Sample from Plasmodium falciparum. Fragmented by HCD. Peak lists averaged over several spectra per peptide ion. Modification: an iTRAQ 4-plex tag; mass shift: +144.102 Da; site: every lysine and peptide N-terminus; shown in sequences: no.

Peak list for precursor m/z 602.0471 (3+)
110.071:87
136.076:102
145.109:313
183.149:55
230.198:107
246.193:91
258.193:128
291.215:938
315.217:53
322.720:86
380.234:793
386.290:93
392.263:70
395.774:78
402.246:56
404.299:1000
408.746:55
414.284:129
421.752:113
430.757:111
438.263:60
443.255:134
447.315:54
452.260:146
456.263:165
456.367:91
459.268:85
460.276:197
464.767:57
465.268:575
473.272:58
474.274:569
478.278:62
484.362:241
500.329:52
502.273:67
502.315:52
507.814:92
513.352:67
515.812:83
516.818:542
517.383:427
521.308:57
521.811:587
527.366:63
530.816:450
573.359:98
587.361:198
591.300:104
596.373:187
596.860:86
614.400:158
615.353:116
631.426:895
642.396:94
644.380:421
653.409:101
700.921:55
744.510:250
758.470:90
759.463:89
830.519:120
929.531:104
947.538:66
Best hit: INKDTSLINLLK - almost certain, 99%
Modifications: only the fixed ones
Chemical formula: C73[13C]9H146N19[15N]3O22
Calculated mass: 1803.1195 Da
Intensity explained: 69%
Backbone bonds with an ion: 10 of 11
Assigned peaks:
- intact tag, 145.11
- a1, 230.20
- b1, 258.19
- y1, 291.22
- b3^2, 322.72
- b4^2, 380.23
- y2-H2O, 386.29
- y2, 404.30
- b5-H2O^2, 421.75
- b5^2, 430.76
- b6-H2O^2, 465.27
- b6^2, 474.27
- internal-NKD, 502.27
- y3, 517.38
- b7-H2O^2, 521.81
- b7^2, 530.82
- b8^2, 587.36
- p-NH3^3, 596.37
- y4-NH3, 614.40
- y4, 631.43
- b9^2, 644.38
- b10^2, 700.92
- y5, 744.51
- b4, 759.46
- b6-H2O, 929.53
- b6, 947.54